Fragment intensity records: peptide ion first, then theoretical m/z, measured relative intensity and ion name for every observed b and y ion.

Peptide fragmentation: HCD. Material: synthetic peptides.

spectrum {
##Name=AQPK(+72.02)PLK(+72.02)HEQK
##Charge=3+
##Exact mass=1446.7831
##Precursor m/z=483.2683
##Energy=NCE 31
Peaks
mass=147.1128;height=24 "y1"
mass=200.1030;height=44 "b2"
mass=271.1401;height=7 "y4++"
mass=275.1714;height=7 "y2"
mass=297.1557;height=5 "b3"
mass=404.2140;height=16 "y3"
mass=454.2660;height=4 "b7++"
mass=476.2665;height=12 "y7++"
mass=497.2718;height=3 "b4"
mass=541.2729;height=12 "y4"
mass=576.3246;height=18 "y8++"
mass=587.3168;height=3 "b9++"
mass=624.8510;height=100 "y9++"
mass=741.3890;height=7 "y5"
mass=854.4730;height=6 "y6"
mass=951.5258;height=88 "y7"
}

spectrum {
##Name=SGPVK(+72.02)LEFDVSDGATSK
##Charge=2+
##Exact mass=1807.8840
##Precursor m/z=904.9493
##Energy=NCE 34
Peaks
mass=145.0608;height=4 "b2"
mass=147.1128;height=24 "y1"
mass=234.1448;height=31 "y2"
mass=242.1135;height=70 "b3"
mass=335.1925;height=40 "y3"
mass=341.1819;height=50 "b4"
mass=406.2296;height=10 "y4"
mass=463.2511;height=100 "y5"
mass=541.2980;height=39 "b5"
mass=578.2780;height=41 "y6"
mass=654.3821;height=8 "b6"
mass=665.3101;height=68 "y7"
mass=764.3785;height=38 "y8"
mass=879.4054;height=35 "y9"
mass=1026.4739;height=62 "y10"
mass=1155.5165;height=72 "y11"
mass=1268.6005;height=88 "y12"
mass=1468.7166;height=34 "y13"
}

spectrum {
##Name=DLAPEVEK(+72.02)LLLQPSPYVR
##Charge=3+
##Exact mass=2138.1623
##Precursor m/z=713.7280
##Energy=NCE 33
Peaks
mass=175.1190;height=18 "y1"
mass=229.1183;height=45 "b2"
mass=274.1874;height=2 "y2"
mass=300.1554;height=10 "b3"
mass=311.1714;height=3 "y5++"
mass=359.6978;height=4 "y6++"
mass=534.3035;height=14 "y4"
mass=593.3531;height=3 "y10++"
mass=621.3355;height=5 "y5"
mass=718.3882;height=100 "y6"
mass=803.4404;height=4 "b14++"
mass=846.4468;height=22 "y7"
mass=954.4778;height=8 "b8"
mass=959.5309;height=21 "y8"
mass=1067.5619;height=9 "b9"
mass=1072.6150;height=12 "y9"
mass=1180.6460;height=4 "b10"
mass=1185.6990;height=5 "y10"
mass=1385.8151;height=3 "y11"
mass=1613.9261;height=3 "y13"
}

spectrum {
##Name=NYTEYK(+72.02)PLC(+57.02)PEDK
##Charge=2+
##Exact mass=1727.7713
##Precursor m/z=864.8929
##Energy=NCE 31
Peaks
mass=147.1128;height=47 "y1"
mass=262.1397;height=22 "y2"
mass=278.1135;height=37 "b2"
mass=379.1612;height=14 "b3"
mass=488.2351;height=100 "y4"
mass=508.2038;height=40 "b4"
mass=726.3398;height=5 "y11++"
mass=807.8715;height=7 "y12++"
mass=858.4026;height=24 "y7"
mass=871.3832;height=6 "b6"
mass=1058.5187;height=2 "y8"
mass=1221.5820;height=9 "y9"
mass=1241.5507;height=8 "b9"
}

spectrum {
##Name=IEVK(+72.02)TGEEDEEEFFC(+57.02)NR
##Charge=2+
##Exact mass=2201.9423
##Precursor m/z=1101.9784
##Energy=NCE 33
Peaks
mass=175.1190;height=46 "y1"
mass=243.1339;height=100 "b2"
mass=289.1619;height=17 "y2"
mass=342.2024;height=12 "b3"
}

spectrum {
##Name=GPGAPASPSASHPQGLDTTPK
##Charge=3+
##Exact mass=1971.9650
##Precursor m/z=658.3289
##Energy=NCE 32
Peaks
mass=147.1128;height=15 "y1"
mass=155.0815;height=27 "b2"
mass=212.1030;height=100 "b3"
mass=244.1656;height=99 "y2"
mass=283.1401;height=86 "b4"
mass=345.2133;height=22 "y3"
mass=380.1928;height=7 "b5"
mass=446.2609;height=21 "y4"
mass=451.2299;height=2 "b6"
mass=478.7560;height=21 "y9++"
mass=509.2411;height=1 "b12++"
mass=538.2620;height=4 "b7"
mass=547.2855;height=8 "y10++"
mass=561.2878;height=2 "y5"
mass=626.3200;height=18 "y12++"
mass=669.8361;height=5 "y13++"
mass=718.3624;height=68 "y14++"
mass=731.3934;height=7 "y7"
mass=761.8784;height=55 "y15++"
mass=797.3970;height=10 "y16++"
mass=845.9234;height=100 "y17++"
mass=881.4420;height=10 "y18++"
mass=956.5048;height=49 "y9"
mass=1017.4749;height=2 "b12"
mass=1093.5636;height=8 "y10"
mass=1180.5957;height=2 "y11"
mass=1242.5862;height=2 "b14"
mass=1251.6328;height=2 "y12"
mass=1435.7175;height=8 "y14"
mass=1522.7496;height=2 "y15"
mass=1593.7867;height=1 "y16"
}

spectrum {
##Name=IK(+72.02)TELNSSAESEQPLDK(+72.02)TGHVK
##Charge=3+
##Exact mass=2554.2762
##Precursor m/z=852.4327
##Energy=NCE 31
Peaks
mass=147.1128;height=27 "y1"
mass=246.1812;height=5 "y2"
mass=314.2074;height=28 "b2"
mass=383.2401;height=14 "y3"
mass=386.2160;height=12 "b6++"
mass=415.2551;height=12 "b3"
mass=440.2616;height=16 "y4"
mass=473.2480;height=6 "b8++"
mass=508.7666;height=6 "b9++"
mass=533.7982;height=23 "y9++"
mass=541.3093;height=68 "y5"
mass=544.2977;height=12 "b4"
mass=573.2878;height=3 "b10++"
mass=657.3818;height=12 "b5"
mass=662.3488;height=2 "y11++"
mass=741.4254;height=15 "y6"
mass=771.4247;height=10 "b6"
mass=849.4207;height=11 "y15++"
mass=856.4523;height=10 "y7"
mass=892.9367;height=3 "y16++"
mass=945.4888;height=2 "b8"
mass=949.9581;height=3 "y17++"
mass=969.5364;height=12 "y8"
mass=1006.5002;height=9 "y18++"
mass=1007.9944;height=4 "b17++"
mass=1016.5259;height=1 "b9"
mass=1066.5891;height=100 "y9"
mass=1071.0215;height=4 "y19++"
mass=1145.5685;height=8 "b10"
mass=1221.6034;height=8 "y21++"
mass=1323.6903;height=19 "y11"
mass=1410.7223;height=4 "y12"
mass=1489.7017;height=1 "b13"
mass=1539.7649;height=2 "y13"
mass=1586.7544;height=2 "b14"
mass=1610.8020;height=2 "y14"
mass=1699.8385;height=1 "b15"
}

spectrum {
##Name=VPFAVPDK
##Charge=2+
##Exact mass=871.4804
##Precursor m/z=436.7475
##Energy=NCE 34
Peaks
mass=147.1128;height=23 "y1"
mass=197.1284;height=15 "b2"
mass=262.1397;height=9 "y2"
mass=359.1925;height=100 "y3"
mass=387.2133;height=30 "y7++"
mass=415.2340;height=14 "b4"
mass=458.2609;height=11 "y4"
mass=529.2980;height=21 "y5"
mass=676.3665;height=36 "y6"
mass=773.4192;height=6 "y7"
}

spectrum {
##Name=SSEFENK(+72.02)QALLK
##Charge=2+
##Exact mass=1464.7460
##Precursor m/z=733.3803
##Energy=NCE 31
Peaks
mass=147.1128;height=100 "y1"
mass=175.0713;height=39 "b2"
mass=260.1969;height=60 "y2"
mass=373.2809;height=33 "y3"
mass=443.7715;height=1 "y7++"
mass=444.3181;height=47 "y4"
mass=511.7249;height=1 "b8++"
mass=572.3766;height=45 "y5"
mass=580.2249;height=6 "b5"
mass=646.3483;height=3 "y10++"
mass=689.8643;height=3 "y11++"
mass=694.2679;height=3 "b6"
mass=772.4927;height=49 "y6"
mass=886.5356;height=67 "y7"
mass=894.3840;height=4 "b7"
mass=1015.5782;height=71 "y8"
mass=1022.4425;height=2 "b8"
mass=1093.4796;height=3 "b9"
mass=1162.6466;height=59 "y9"
mass=1206.5637;height=2 "b10"
mass=1291.6892;height=12 "y10"
mass=1378.7213;height=1 "y11"
}

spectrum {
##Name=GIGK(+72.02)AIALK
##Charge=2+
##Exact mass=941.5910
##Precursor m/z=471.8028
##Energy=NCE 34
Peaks
mass=147.1128;height=34 "y1"
mass=171.1128;height=29 "b2"
mass=228.1343;height=9 "b3"
mass=260.1969;height=21 "y2"
mass=331.2340;height=38 "y3"
mass=342.2080;height=6 "b7++"
mass=358.2393;height=4 "y6++"
mass=444.3181;height=18 "y4"
mass=499.2875;height=2 "b5"
mass=515.3552;height=43 "y5"
mass=715.4713;height=9 "y6"
mass=772.4927;height=100 "y7"
}